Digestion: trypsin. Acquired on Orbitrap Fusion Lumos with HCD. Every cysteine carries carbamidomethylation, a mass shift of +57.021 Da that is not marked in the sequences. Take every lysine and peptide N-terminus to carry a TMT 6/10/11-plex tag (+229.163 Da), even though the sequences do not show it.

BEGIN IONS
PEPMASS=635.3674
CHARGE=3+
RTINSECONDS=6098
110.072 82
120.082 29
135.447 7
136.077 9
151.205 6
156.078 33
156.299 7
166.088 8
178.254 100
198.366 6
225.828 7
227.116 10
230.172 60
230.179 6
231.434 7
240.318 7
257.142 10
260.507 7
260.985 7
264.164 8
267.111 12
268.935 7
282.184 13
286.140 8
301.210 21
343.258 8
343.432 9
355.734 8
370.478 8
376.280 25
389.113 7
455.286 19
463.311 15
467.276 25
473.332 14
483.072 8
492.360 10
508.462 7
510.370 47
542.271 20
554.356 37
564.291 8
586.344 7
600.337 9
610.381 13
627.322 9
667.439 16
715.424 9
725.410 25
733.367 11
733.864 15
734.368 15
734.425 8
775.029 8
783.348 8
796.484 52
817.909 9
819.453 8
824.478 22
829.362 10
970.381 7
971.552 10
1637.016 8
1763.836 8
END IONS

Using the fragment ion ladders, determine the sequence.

At charge 3+, a precursor m/z of 635.3674 gives a neutral mass of 1903.080 Da.

y ions, from the C-terminus, starting at water plus a proton (19.018):
y1 376.280: +357.262 = K(+229.16)
y2 463.311: +87.031 = S
y3 610.381: +147.070 = F
y4 725.410: +115.029 = D
y5 824.478: +99.068 = V
y6 971.552: +147.074 = F
Subtract the last y ion from the whole peptide (MH+): 932.54 = a gap (residues unknown)

b ions read from the N-terminal end; the starting point is a proton (1.007):
b1 301.210: +300.203 = A with the terminal +229.16
b3 455.286: +154.076 = a gap that could be G + P
b4 554.356: +99.070 = V
b5 667.439: +113.083 = L/I
b6 796.484: +129.045 = E

Between the cleavages of b 796.484 and y 971.552, by the precursor mass: 137.06 = H

What the steps support is A<gap 154.076>VLEHFVDFSK; they leave the rest open. L = Leu or Ile.

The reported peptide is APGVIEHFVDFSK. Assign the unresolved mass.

154.076 = PG (calculated 154.074)
Whole peptide: calculated 1903.061 Da, measured 1903.080.

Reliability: confident, 99%
Fragment annotation: 110.072 -> Imm-H, 120.082 -> Imm-F, 230.172 -> tag ion, 301.210 -> b1, 376.280 -> y1, 455.286 -> b3, 463.311 -> y2, 467.276 -> b7^2, 554.356 -> b4, 610.381 -> y3, 667.439 -> b5, 725.410 -> y4, 796.484 -> b6, 824.478 -> y5, 971.552 -> y6